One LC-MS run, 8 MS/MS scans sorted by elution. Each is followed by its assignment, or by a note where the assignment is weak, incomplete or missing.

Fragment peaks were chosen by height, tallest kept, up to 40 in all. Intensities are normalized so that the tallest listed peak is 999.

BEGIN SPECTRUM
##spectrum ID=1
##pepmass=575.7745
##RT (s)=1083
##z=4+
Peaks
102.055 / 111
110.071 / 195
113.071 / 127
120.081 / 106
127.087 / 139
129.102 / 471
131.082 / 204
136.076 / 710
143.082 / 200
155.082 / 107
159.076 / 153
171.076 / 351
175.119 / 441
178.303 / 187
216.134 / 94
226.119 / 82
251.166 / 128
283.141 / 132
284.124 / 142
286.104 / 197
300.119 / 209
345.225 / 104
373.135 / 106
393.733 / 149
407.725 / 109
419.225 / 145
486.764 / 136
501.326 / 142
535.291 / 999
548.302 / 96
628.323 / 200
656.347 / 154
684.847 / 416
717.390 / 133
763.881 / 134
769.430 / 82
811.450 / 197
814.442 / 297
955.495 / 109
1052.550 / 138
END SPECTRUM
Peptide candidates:
  GTP[+15.9949]GDSKDGTP[+15.9949]GEPGEIGDRGLR, very low
Annotated peaks: 102.06: imm E | 127.09: internal PG-CO | 131.08: a2+ | 143.08: internal P[+15.9949]G-CO | 155.08: internal PG | 159.08: b2+ | 171.08: internal P[+15.9949]G | 175.12: y1+ | 216.13: internal SK | 251.17: y4++ | 284.12: internal GEP | 286.10: internal P[+15.9949]GD | 300.12: internal P[+15.9949]GE | 345.23: y3+ | 373.14: internal P[+15.9949]GDS | 393.73: y7++ | 486.76: y9++ | 501.33: y4+ | 535.29: y10++ | 628.32: y12++ | 656.35: y6-NH3+ | 684.85: y13++ | 763.88: y15++ | 769.43: y7-NH3+ | 955.50: y9-NH3+ | 1052.55: y10-NH3+

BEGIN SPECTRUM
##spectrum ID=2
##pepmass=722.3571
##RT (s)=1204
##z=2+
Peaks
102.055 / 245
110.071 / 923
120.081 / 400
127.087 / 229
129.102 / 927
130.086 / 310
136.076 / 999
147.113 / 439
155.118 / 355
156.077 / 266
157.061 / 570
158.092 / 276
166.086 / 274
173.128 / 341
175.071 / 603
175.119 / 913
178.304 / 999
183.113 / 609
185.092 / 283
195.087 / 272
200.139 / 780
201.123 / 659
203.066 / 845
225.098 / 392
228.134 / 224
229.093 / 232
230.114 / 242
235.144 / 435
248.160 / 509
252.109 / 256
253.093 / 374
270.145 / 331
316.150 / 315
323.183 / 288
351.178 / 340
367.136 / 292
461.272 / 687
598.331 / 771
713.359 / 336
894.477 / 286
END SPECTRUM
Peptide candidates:
  SDLSSAGLN[+0.9840]HGGVTK, very high
Annotated peaks: 110.07: imm H | 129.10: y1-H2O+ | 130.09: y1-NH3+ | 147.11: y1+ | 175.07: a2+ | 203.07: b2+ | 248.16: y2+ | 252.11: internal HGG | 316.15: b3+ | 351.18: internal HGGV | 367.14: internal N[+0.9840]HGG | 461.27: y5+ | 598.33: y6+ | 713.36: y7+

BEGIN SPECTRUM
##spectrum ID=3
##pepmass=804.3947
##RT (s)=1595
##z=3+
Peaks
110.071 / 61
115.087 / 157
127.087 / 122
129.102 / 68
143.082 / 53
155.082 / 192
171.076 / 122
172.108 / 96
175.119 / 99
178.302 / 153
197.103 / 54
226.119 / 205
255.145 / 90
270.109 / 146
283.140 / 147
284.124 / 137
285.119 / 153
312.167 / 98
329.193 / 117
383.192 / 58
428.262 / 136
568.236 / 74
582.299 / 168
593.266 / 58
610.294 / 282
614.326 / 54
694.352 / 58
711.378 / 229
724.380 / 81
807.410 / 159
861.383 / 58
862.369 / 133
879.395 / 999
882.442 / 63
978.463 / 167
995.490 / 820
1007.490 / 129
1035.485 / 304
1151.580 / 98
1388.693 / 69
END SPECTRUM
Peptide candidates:
  RGPP[+15.9949]GEPGDVGPQGVP[+15.9949]GNPGEVGPR, moderate
Annotated peaks: 127.09: internal GP-CO | 143.08: internal P[+15.9949]G-CO | 155.08: internal GP | 171.08: internal P[+15.9949]G | 175.12: y1+ | 197.10: b2-NH3+ | 226.12: internal PQ | 255.15: y2-NH3+ | 270.11: internal PGD | 283.14: internal GPQ | 284.12: internal GEP | 285.12: internal P[+15.9949]GN | 312.17: y3-NH3+ | 329.19: y3+ | 383.19: internal PGEV | 428.26: y4+ | 568.24: internal P[+15.9949]GNPGE | 582.30: a6+ | 593.27: b6-NH3+ | 610.29: b6+ | 614.33: y6+ | 694.35: y7-NH3+ | 711.38: y7+ | 807.41: y8-H2O+ | 861.38: b9-H2O+ | 862.37: b9-NH3+ | 879.40: b9+ | 882.44: y9+ | 978.46: b10+ | 995.49: y10+ | 1007.49: a11+ | 1035.49: b11+ | 1151.58: y12+

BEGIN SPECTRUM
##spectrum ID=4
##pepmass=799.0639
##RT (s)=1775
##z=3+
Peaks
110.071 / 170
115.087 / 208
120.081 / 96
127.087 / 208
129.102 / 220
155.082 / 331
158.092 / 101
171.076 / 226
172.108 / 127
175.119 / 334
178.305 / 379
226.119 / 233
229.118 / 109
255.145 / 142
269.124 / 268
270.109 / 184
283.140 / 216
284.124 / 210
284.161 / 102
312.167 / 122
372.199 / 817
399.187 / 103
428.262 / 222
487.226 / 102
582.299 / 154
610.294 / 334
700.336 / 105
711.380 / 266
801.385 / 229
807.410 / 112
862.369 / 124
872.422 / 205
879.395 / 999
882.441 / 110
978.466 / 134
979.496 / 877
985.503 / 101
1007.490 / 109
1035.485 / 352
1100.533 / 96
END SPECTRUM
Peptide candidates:
  RGPP[+15.9949]GEPGDVGPQGVPGNPGEVGPR, very low
Annotated peaks: 127.09: internal GP-CO | 155.08: internal GP | 158.09: y1-NH3+ | 171.08: internal P[+15.9949]G | 175.12: y1+ | 226.12: internal PQ | 229.12: internal EV | 255.15: y2-NH3+ | 269.12: internal PGN | 270.11: internal PGD | 283.14: internal GPQ | 284.12: internal GEP | 312.17: y3-NH3+ | 428.26: y4+ | 582.30: a6+ | 610.29: b6+ | 700.34: b15-NH3++ | 711.38: y7+ | 807.41: y8-H2O+ | 862.37: b9-NH3+ | 879.40: b9+ | 882.44: y9+ | 978.47: b10+ | 979.50: y10+ | 1007.49: a11+ | 1035.49: b11+

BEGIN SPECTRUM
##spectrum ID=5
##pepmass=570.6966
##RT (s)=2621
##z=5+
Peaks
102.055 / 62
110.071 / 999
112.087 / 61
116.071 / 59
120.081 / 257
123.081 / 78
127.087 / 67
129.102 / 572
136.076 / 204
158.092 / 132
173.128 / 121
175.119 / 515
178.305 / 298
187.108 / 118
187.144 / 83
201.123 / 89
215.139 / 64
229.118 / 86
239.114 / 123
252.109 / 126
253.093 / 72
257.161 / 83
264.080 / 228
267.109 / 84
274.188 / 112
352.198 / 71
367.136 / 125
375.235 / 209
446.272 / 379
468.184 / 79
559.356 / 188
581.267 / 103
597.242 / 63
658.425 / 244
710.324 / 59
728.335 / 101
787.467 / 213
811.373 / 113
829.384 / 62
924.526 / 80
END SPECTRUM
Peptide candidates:
  LTHNDFTVKIN[+0.9840]IANNNDHEVLATVR, very low
  LTHNDFTVKINIANNN[+0.9840]DHEVLATVR, very low
  LTHNDFTVKINIAN[+0.9840]NNDHEVLATVR, very low
  LTHNDFTVKINIANN[+0.9840]NDHEVLATVR, very low
Annotated peaks (first sequence): 102.06: imm E | 110.07: imm H | 112.09: imm R-NH3 | 120.08: imm F | 158.09: y1-NH3+ | 173.13: internal TV-CO | 175.12: y1+ | 187.14: a2+ | 201.12: internal TV | 215.14: b2+ | 229.12: internal IN[+0.9840] | 239.11: internal TH | 252.11: internal HN | 253.09: internal DH | 257.16: y2-NH3+ | 267.11: internal HE | 274.19: y2+ | 352.20: b3+ | 367.14: internal HND | 375.24: y3+ | 446.27: y4+ | 468.18: internal THND | 559.36: y5+ | 581.27: b5+ | 658.43: y6+ | 710.32: b6-H2O+ | 728.34: b6+ | 787.47: y7+ | 811.37: b7-H2O+ | 829.38: b7+ | 924.53: y8+

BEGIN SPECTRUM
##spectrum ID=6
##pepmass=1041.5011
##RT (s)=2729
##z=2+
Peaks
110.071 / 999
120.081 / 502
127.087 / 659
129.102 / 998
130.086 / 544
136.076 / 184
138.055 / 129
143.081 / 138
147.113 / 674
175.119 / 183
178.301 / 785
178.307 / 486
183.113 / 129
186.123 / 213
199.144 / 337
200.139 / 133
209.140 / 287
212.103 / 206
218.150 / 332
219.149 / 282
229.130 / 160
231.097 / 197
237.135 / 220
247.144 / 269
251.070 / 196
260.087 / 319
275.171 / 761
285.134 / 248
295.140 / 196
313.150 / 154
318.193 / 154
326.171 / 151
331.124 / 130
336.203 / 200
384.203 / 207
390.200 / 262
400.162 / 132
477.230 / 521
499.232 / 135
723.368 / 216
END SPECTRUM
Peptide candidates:
  GK[+43.0058]TEGM[+15.9949]DFHVVVFVSDGAK, very low
  [+43.0058]-GKTEGM[+15.9949]DFHVVVFVSDGAK, very low
The peaks do not settle the modification site.
Annotated peaks (first sequence): 110.07: imm H | 120.08: imm F | 129.10: y1-H2O+ | 130.09: y1-NH3+ | 147.11: y1+ | 199.14: internal VV | 200.14: y2-H2O+ | 209.14: internal HV-CO | 212.10: b2-NH3+ | 218.15: y2+ | 219.15: internal VF-CO | 229.13: b2+ | 231.10: internal TE | 237.14: internal HV | 247.14: internal VF | 260.09: internal SDG | 275.17: y3+ | 285.13: internal FH | 313.15: b3-NH3+ | 331.12: internal SDGA | 336.20: internal HVV | 384.20: internal FHV | 390.20: y4+ | 400.16: internal DFH | 477.23: y5+ | 499.23: internal DFHV | 723.37: y7+

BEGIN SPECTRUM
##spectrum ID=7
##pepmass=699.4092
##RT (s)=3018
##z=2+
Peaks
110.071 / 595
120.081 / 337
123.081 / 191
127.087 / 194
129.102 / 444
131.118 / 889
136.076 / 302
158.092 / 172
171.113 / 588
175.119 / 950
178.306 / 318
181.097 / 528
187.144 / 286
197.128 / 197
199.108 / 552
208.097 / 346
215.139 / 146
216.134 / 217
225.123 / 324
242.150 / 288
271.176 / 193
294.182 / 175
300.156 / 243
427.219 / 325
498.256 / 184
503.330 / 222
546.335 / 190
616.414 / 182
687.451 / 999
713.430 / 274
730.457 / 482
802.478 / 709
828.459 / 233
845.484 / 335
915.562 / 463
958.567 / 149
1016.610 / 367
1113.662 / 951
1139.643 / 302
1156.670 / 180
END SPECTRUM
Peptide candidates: no confident match

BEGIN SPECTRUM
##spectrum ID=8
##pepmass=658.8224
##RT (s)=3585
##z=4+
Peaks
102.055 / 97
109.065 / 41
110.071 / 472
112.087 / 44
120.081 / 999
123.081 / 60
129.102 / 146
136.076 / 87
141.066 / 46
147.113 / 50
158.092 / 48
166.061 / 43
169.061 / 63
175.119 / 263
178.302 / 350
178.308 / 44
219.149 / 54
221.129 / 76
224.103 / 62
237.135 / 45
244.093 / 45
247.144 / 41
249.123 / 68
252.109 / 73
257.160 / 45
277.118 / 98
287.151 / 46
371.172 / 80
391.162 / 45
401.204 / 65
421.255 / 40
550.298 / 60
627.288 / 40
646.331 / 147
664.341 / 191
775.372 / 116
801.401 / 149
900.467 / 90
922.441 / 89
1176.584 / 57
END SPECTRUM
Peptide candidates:
  EGTFEFRLNDFVFEVHNEFVR isolated at M+1, high
Annotated peaks: 102.06: a1+ | 110.07: imm H | 112.09: imm R-NH3 | 120.08: imm F | 158.09: y1-NH3+ | 169.06: b2-H2O+ | 175.12: y1+ | 219.15: internal FV-CO | 221.13: internal TF-CO | 237.14: internal VH | 244.09: internal NE | 247.14: internal FV | 249.12: internal TF | 252.11: internal HN | 257.16: y2-NH3+ | 277.12: internal FE | 391.16: internal NEF | 401.20: y6++ | 421.26: y3+ | 550.30: y4+ | 646.33: y5-H2O+ | 664.34: y5+ | 801.40: y6+ | 900.47: y7+ | 1176.58: y9+

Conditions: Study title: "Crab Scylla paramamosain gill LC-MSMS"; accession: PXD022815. The origin of the sample is Scylla paramamosain. The sample was digested using trypsin. MS2 spectra: HCD, acquired on Orbitrap Fusion Lumos.